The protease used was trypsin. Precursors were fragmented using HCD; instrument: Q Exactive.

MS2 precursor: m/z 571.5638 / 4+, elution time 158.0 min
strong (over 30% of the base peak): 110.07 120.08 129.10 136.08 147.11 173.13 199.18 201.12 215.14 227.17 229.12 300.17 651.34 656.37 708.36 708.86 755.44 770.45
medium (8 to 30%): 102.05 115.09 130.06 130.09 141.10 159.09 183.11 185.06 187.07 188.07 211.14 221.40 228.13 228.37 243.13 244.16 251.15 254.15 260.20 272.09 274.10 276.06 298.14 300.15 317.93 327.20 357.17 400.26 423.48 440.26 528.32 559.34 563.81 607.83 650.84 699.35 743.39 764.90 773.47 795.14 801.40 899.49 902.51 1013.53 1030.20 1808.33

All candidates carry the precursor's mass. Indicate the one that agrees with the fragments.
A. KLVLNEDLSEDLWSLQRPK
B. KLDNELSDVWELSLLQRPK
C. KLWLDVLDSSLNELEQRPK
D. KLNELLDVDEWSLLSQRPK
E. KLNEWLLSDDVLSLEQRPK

C, namely KLWLDVLDSSLNELEQRPK. b and y ions with a match: 4 for A, 4 for B, 13 for C, 4 for D and 5 for E.

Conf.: 0.99
Peak labels: 102.05 -> imm. E; 129.10 -> y1-H2O+; 130.09 -> y1-NH3+; 147.11 -> y1+; 159.09 -> imm. W; 244.16 -> y2+; 357.17 -> internal LNE; 400.26 -> y3+; 528.32 -> y4+; 563.81 -> y9++; 650.84 -> y11++; 656.37 -> b5+; 699.35 -> y12-H2O++; 708.36 -> y12++; 708.86 -> y12++ 13C; 755.44 -> b6+; 764.90 -> y13++; 770.45 -> y6+; 899.49 -> y7+; 1013.53 -> y8+